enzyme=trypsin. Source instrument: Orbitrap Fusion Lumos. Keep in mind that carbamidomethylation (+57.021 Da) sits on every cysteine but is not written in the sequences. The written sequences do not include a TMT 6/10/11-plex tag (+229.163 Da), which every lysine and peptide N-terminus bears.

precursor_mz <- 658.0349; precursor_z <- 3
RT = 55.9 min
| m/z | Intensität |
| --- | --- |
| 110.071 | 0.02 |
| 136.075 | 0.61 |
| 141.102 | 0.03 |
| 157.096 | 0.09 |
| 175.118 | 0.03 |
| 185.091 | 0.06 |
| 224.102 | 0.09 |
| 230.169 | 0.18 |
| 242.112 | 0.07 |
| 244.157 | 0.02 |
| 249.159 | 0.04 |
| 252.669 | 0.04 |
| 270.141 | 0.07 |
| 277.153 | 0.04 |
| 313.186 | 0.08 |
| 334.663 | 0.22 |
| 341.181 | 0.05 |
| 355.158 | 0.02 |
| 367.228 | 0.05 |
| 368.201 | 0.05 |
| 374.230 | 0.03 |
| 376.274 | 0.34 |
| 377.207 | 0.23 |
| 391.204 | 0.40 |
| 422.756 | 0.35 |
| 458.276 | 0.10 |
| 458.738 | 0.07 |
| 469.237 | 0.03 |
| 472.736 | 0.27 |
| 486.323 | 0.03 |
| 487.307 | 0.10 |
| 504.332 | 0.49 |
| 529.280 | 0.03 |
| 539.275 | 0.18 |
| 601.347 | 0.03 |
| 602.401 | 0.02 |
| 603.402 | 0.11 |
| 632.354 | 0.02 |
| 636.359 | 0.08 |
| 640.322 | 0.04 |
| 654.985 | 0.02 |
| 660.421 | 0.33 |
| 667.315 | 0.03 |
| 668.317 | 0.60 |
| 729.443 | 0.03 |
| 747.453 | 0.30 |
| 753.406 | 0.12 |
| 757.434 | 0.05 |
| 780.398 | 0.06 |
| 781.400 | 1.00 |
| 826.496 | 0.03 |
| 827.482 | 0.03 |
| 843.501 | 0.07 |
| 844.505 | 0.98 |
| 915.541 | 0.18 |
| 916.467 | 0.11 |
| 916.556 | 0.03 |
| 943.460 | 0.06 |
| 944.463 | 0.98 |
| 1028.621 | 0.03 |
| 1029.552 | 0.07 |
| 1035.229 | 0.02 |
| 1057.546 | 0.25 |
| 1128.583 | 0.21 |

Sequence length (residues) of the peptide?
A total of 14 residues.

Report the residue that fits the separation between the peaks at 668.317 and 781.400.
Gap of 113.083 observed, consistent with residue mass 113.084 for leucine or isoleucine (L/I).

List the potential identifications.
HGDEIYIAPSGVQK, probability 0.99

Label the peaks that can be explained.
376.274 -> y1; 504.332 -> y2; 252.669 -> y2 2+; 603.402 -> y3; 660.421 -> y4; 747.453 -> y5; 374.230 -> y5 2+; 844.505 -> y6; 422.756 -> y6 2+; 915.541 -> y7; 458.276 -> y7 2+; 1028.621 -> y8; 367.228 -> b1; 539.275 -> b3; 270.141 -> b3 2+; 668.317 -> b4; 334.663 -> b4 2+; 781.400 -> b5; 391.204 -> b5 2+; 944.463 -> b6; 472.736 -> b6 2+; 1057.546 -> b7; 529.280 -> b7 2+; 1128.583 -> b8; 486.323 -> y2-H2O; 487.307 -> y2-NH3; 244.157 -> y2-NH3 2+; 729.443 -> y5-H2O; 826.496 -> y6-H2O; 827.482 -> y6-NH3; 640.322 -> a4; 753.406 -> a5; 916.467 -> a6; 1029.552 -> a7; 157.096 -> int GV; 185.091 -> int PS; 224.102 -> int PSG-H2O; 242.112 -> int PSG; 249.159 -> int IY-CO; 277.153 -> int IY; 341.181 -> int PSGV; 469.237 -> int PSGVQ; 110.071 -> imm. H; 136.075 -> imm. Y; 230.169 -> cleaved tag

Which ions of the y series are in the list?
y1, y2, y3, y4, y5, y6, y7 and y8.

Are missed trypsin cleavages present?
None were missed.

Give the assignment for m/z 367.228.
The peak at m/z 367.228 is the ion b1, which here means the first residue (H), charge 1+.